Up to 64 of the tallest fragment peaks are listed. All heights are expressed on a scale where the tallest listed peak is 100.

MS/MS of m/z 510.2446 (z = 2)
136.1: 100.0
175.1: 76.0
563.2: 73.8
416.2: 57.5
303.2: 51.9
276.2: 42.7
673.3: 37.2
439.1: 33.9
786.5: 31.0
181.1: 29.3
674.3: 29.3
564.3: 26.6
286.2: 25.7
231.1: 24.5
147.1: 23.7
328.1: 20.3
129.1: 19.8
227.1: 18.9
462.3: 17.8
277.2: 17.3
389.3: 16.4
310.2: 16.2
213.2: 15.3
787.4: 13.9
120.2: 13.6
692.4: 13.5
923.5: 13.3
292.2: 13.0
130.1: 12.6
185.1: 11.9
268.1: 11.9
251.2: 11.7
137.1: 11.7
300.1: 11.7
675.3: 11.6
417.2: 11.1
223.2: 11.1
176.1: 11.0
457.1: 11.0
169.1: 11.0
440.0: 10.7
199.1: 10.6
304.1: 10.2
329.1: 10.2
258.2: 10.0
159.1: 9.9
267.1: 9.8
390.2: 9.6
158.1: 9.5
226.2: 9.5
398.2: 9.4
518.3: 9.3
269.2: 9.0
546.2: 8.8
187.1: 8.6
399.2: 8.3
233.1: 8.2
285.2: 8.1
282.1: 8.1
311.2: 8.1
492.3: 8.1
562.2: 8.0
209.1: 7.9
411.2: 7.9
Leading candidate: [Gln->pyro-Glu]-QDTEFIQR
Certainty: 50%
Close rivals: [Gln->pyro-Glu]-QDTEFLQR [50%]
Measured neutral mass: 1018.475 Da
Fragment ions, assuming the first:
* 175.1 = y1
* 563.2 = y4
* 416.2 = y3
* 303.2 = y2
* 439.1 = b4-H2O
* 564.3 = y4 isotope
* 286.2 = y2-NH3
* 328.1 = b3
* 227.1 = b2
* 310.2 = b3-H2O
* 692.4 = y5
* 300.1 = a3
* 417.2 = y3 isotope
* 457.1 = b4
* 440.0 = b4-H2O isotope
* 199.1 = a2
* 158.1 = y1-NH3
* 398.2 = y3-H2O
* 285.2 = y2-H2O
* 282.1 = y4^2
* 209.1 = b2-H2O

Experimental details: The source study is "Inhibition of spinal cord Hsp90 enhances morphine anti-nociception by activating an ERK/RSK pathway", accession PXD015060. Material from Mus musculus was analysed. Conditions of this sample: material: spinal cord lysate; extract: SDS-PAGE gel slice, in-gel trypsin digest. The experiment used Orbitrap Fusion Lumos as its mass spectrometer. Fragment masses are of low resolution, good to about 0.5 m/z.